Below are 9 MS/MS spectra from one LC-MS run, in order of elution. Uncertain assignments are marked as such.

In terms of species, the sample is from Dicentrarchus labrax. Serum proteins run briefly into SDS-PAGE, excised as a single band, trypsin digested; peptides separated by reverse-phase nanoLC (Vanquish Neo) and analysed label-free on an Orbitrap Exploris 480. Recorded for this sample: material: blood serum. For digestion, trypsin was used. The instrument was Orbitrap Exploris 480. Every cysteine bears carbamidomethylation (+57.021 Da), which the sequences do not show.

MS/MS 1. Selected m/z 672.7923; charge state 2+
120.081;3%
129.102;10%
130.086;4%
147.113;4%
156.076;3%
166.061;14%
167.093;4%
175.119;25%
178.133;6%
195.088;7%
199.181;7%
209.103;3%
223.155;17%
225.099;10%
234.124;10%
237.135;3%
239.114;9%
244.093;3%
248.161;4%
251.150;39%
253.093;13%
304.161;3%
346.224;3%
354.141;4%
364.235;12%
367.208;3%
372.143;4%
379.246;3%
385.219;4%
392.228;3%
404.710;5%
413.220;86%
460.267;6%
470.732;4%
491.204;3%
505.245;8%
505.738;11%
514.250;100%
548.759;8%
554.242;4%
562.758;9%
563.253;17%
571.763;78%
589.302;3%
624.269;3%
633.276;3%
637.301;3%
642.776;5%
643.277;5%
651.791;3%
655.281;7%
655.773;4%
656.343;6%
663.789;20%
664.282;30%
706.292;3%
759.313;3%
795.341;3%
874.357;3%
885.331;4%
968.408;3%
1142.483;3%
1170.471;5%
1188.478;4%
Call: SDDSDHVERER
How sure: very high
Other candidates: nothing close
What each peak is: 175.12 y1 | 225.10 DH-CO internal | 237.14 HV internal | 253.09 DH internal | 304.16 y2 | 367.21 VER-H2O internal | 385.22 VER internal | 404.71 y6-NH3 2+ | 413.22 y6 2+ | 460.27 y3 | 470.73 y7 2+ | 505.25 y8-H2O 2+ | 505.74 y8-NH3 2+ | 514.25 y8 2+ | 562.76 y9-H2O 2+ | 563.25 y9-NH3 2+ | 571.76 y9 2+ | 589.30 y4 | 663.79 precursor-H2O 2+ | 664.28 precursor-NH3 2+ | 885.33 b8 | 1170.47 b10

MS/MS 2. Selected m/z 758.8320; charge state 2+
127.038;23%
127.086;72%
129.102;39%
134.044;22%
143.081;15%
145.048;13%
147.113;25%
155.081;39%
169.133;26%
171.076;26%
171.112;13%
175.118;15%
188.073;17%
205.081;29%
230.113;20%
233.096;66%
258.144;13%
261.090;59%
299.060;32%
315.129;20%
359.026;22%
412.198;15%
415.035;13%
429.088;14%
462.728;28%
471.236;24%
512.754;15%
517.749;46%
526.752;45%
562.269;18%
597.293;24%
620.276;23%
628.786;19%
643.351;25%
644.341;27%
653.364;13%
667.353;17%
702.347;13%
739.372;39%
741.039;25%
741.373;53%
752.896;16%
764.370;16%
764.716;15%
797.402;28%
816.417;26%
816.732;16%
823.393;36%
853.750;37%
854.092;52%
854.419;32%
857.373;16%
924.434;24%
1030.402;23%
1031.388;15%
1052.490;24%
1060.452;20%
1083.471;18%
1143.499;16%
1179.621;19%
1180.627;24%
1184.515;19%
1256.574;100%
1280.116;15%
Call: MEPVERDPETQAD
How sure: very high
Other candidates: nothing close
What each peak is: 134.04 y1 | 205.08 y2 | 233.10 a2 | 261.09 b2 | 315.13 y3-H2O | 597.29 PVERD internal | 620.28 y11-NH3 2+ | 628.79 y11 2+ | 857.37 b7 | 1060.45 y9 | 1083.47 b9 | 1184.52 b10 | 1256.57 y11

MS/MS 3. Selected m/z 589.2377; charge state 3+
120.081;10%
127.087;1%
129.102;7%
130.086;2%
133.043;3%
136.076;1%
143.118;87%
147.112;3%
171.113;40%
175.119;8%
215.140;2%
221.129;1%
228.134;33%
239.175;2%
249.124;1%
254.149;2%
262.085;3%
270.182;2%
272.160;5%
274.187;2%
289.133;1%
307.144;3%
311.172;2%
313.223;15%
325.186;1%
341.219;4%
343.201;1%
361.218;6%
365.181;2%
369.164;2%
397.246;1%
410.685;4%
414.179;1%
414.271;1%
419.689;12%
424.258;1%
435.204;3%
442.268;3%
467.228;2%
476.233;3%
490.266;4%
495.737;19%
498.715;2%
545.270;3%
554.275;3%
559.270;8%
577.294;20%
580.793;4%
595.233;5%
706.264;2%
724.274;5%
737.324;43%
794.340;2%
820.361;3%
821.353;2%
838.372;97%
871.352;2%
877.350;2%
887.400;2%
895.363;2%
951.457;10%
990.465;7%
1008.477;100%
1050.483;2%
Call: KCFEGN(deam)GTFECGACK
How sure: high
Other candidates: nothing close
What each peak is: 120.08 F immonium | 129.10 y1-H2O | 130.09 y1-NH3 | 133.04 C(cam) immonium | 147.11 y1 | 289.13 b2 | 307.14 y2 | 435.20 y4 | 595.23 y5 | 706.26 y6-H2O | 724.27 y6 | 871.35 y7 | 877.35 b8-H2O | 895.36 b8

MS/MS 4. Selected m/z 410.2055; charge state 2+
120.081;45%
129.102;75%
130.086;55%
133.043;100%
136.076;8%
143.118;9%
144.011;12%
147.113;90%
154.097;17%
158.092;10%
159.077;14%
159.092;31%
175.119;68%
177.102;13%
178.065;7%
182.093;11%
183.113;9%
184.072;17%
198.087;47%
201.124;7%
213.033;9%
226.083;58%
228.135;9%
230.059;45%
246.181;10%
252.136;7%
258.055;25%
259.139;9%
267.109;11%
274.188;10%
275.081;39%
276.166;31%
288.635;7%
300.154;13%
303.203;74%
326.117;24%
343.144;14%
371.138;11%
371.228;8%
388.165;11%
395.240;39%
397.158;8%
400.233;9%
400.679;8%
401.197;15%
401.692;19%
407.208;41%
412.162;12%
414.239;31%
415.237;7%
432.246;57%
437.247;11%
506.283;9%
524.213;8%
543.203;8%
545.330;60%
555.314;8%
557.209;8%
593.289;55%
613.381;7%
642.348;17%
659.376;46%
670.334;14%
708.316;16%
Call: CNIEGVK
How sure: very high
Other candidates: nothing close
What each peak is: 129.10 y1-H2O | 130.09 y1-NH3 | 133.04 a1 | 147.11 y1 | 228.14 NI internal | 246.18 y2 | 258.06 b2-NH3 | 275.08 b2 | 300.15 IEG internal | 303.20 y3 | 371.14 b3-NH3 | 388.17 b3 | 401.20 precursor-H2O 2+ | 401.69 precursor-NH3 2+ | 414.24 y4-H2O | 432.25 y4 | 545.33 y5 | 642.35 y6-NH3 | 659.38 y6

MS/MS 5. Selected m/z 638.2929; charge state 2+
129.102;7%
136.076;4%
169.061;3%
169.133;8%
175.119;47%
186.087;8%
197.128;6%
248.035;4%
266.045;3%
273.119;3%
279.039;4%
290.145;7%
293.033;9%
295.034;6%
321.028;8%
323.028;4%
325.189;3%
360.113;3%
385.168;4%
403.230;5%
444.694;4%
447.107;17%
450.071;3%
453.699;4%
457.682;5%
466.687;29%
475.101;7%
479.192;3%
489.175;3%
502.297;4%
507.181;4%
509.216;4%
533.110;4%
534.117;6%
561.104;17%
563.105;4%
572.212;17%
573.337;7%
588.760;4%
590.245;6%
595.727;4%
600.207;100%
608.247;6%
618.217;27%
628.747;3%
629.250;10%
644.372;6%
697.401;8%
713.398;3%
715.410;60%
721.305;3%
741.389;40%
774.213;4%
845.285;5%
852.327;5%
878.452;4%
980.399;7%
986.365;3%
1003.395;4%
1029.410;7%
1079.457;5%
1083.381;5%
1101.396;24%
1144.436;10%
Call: VPVQMMN(deam)NEGR
How sure: very low
Other candidates: VPVQMMNN(deam)EGR [very low]
What each peak is under the best match: 169.13 a2 | 175.12 y1 | 197.13 b2 | 588.76 y10 2+ | 590.25 y5 | 721.31 y6 | 852.33 y7 | 980.40 y8 | 1079.46 y9

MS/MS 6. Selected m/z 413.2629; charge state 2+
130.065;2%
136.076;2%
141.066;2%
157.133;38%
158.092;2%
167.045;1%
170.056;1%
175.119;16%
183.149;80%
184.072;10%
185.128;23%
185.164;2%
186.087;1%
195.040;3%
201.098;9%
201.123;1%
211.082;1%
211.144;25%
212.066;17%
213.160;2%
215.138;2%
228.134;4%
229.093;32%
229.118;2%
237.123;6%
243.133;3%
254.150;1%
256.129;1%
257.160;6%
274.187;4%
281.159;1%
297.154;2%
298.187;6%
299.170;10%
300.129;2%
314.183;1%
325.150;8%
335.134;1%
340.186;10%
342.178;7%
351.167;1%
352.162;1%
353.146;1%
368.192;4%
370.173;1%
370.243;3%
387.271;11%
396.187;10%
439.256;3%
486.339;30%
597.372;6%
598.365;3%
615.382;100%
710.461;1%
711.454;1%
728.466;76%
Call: PLEVIVR
How sure: very high
Other candidates: nothing close
What each peak is: 158.09 y1-NH3 | 175.12 y1 | 183.15 a2 | 185.16 VI-CO internal | 201.12 EV-CO internal | 211.14 b2 | 213.16 VI internal | 215.14 LE-CO internal | 229.12 EV internal | 243.13 LE internal | 257.16 y2-NH3 | 274.19 y2 | 340.19 b3 | 370.24 y3-NH3 | 387.27 y3 | 439.26 b4 | 486.34 y4 | 597.37 y5-H2O | 615.38 y5 | 710.46 y6-H2O | 728.47 y6

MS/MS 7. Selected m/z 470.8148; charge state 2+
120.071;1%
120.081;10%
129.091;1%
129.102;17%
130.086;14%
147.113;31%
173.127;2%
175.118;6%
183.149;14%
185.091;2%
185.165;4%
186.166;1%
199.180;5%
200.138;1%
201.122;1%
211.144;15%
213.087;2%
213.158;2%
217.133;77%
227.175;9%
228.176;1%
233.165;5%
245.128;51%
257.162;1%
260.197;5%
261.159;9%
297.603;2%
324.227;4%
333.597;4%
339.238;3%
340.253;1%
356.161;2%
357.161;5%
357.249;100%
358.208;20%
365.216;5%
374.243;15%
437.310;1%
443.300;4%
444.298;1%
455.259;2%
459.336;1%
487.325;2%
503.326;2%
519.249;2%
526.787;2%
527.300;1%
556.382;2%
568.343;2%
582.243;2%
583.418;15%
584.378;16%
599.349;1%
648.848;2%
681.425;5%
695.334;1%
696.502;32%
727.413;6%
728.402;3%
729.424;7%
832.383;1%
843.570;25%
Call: PFIIIPIK
How sure: very high
Other candidates: nothing close
What each peak is: 120.08 F immonium | 129.10 y1-H2O | 130.09 y1-NH3 | 147.11 y1 | 183.15 IP-CO internal | 199.18 II-CO internal | 211.14 IP internal | 217.13 a2 | 227.18 II internal | 233.17 FI-CO internal | 245.13 b2 | 260.20 y2 | 261.16 FI internal | 324.23 IIP internal | 339.24 y3-H2O | 357.25 y3 | 358.21 b3 | 374.24 FII internal | 437.31 IIIP internal | 487.33 FIII internal | 556.38 a5 | 583.42 y5 | 584.38 b5 | 696.50 y6 | 843.57 y7

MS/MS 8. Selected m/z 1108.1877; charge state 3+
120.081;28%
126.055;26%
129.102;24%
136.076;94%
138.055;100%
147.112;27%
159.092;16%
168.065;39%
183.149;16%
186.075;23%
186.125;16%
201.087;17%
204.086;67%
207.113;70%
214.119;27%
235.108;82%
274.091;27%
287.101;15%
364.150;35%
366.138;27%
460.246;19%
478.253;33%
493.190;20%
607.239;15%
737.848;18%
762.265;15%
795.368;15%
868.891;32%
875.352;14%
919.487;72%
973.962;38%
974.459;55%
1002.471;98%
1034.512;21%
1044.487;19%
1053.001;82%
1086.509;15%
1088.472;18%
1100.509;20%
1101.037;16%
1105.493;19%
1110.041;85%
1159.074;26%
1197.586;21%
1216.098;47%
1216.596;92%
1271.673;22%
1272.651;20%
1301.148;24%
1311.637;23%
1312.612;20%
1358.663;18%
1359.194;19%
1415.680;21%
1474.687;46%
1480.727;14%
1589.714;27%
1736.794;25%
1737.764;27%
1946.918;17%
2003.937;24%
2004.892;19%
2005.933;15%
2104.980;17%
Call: YAEENN(deam)GINVLTGPIFDYNYDGLRDTTEK
How sure: very high
Other candidates: nothing close
What each peak is: 120.08 F immonium | 129.10 y1-H2O | 136.08 Y immonium | 147.11 y1 | 186.13 NV-CO internal | 201.09 AE internal | 207.11 a2 | 214.12 NV internal | 235.11 b2 | 287.10 NN(deam)G internal | 364.15 b3 | 460.25 y8 2+ | 478.25 y4 | 493.19 b4 | 607.24 b5 | 737.85 y12 2+ | 762.27 b7-NH3 | 795.37 y13 2+ | 868.89 y14 2+ | 875.35 b8-NH3 | 919.49 y8 | 973.96 y16 2+ | 974.46 y16 2+ iso1 | 1002.47 y17 2+ | 1034.51 y9 | 1044.49 y18-NH3 2+ | 1053.00 y18 2+ | 1088.47 b10-NH3 | 1101.04 y19-NH3 2+ | 1105.49 b10 | 1159.07 y20 2+ | 1197.59 y10 | 1216.10 y21 2+ | 1216.60 y21 2+ iso1 | 1272.65 y22 2+ | 1301.15 y23 2+ | 1311.64 y11 | 1358.66 y24 2+ | 1415.68 y25 2+ | 1474.69 y12 | 1589.71 y13 | 1736.79 y14 | 1946.92 y16 | 2003.94 y17 | 2104.98 y18

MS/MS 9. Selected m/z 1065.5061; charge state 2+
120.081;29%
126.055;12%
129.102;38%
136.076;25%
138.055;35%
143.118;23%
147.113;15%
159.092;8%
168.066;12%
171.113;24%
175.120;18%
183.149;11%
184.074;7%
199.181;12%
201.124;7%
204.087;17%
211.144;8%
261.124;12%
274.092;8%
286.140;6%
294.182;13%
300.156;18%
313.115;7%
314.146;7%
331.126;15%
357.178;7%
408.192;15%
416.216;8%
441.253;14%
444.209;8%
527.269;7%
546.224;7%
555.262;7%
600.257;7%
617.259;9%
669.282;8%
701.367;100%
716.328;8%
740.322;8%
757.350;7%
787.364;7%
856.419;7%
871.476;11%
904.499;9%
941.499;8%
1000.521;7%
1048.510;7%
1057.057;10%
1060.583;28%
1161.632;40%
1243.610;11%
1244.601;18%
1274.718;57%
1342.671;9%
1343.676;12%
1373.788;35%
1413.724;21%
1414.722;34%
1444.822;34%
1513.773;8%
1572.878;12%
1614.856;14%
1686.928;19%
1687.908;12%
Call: GLEMDAVAVN(deam)EEGIPYFFK
How sure: high
Other candidates: nothing close
What each peak is: 120.08 F immonium | 129.10 y1-H2O | 136.08 Y immonium | 143.12 a2 | 147.11 y1 | 171.11 b2 | 286.14 DAV internal | 294.18 y2 | 300.16 b3 | 357.18 DAVA internal | 408.19 PYF internal | 441.25 y3 | 546.22 b5 | 555.26 PYFF internal | 617.26 b6 | 701.37 y5 | 716.33 b7 | 787.36 b8 | 871.48 y7 | 1000.52 y8 | 1244.60 y10 | 1343.68 y11 | 1513.77 y13